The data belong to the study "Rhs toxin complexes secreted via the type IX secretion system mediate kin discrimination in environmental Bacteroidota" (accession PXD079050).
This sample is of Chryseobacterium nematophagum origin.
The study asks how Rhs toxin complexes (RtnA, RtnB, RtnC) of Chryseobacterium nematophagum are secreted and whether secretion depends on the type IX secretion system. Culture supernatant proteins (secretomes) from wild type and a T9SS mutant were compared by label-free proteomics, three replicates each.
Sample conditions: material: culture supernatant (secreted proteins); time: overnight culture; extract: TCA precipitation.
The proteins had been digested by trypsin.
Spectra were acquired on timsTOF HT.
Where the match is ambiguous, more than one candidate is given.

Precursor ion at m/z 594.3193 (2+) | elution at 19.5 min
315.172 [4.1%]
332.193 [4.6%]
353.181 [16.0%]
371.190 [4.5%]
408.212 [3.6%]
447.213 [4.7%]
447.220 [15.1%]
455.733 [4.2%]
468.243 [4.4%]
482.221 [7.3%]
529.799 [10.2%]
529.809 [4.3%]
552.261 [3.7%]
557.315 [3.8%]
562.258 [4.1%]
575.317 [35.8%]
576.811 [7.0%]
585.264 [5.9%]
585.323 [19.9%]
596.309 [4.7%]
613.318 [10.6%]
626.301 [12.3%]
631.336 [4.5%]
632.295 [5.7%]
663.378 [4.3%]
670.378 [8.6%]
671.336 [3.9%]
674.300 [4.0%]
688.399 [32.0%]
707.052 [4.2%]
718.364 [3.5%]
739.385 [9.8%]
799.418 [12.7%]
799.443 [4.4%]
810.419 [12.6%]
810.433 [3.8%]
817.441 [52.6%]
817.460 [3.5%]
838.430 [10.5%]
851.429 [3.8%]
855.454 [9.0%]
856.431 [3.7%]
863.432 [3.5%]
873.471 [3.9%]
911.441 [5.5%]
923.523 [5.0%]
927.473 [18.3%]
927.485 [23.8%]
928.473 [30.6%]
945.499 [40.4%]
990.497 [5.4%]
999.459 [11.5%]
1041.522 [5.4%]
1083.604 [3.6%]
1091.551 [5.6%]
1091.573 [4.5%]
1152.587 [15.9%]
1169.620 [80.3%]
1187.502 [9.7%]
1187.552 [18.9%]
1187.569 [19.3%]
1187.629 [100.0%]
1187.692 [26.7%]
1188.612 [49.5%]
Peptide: ELQELKDQGK
Confidence: 80%
Could also be: EIQELKDQGK, probability 15%
I/L variants: identical fragment masses.
Neutral mass: 1186.624 Da
Peak identities, assuming the first: 332.193 = y3 +QGK, 447.220 = y4 +D, 575.317 = y5 +K, 688.399 = y6 +L, 817.441 = y7 +E, 945.499 = y8 +Q, 529.799 = y9++ +L, 371.190 = b3 +ELQ, 613.318 = b5 +EL, 1041.522 = b9, 927.485 = y8-H2O, 928.473 = y8-NH3, 353.181 = b3-H2O, 482.221 = b4-H2O, 838.430 = b7-H2O, 585.323 = a5, 1187.629 = precursor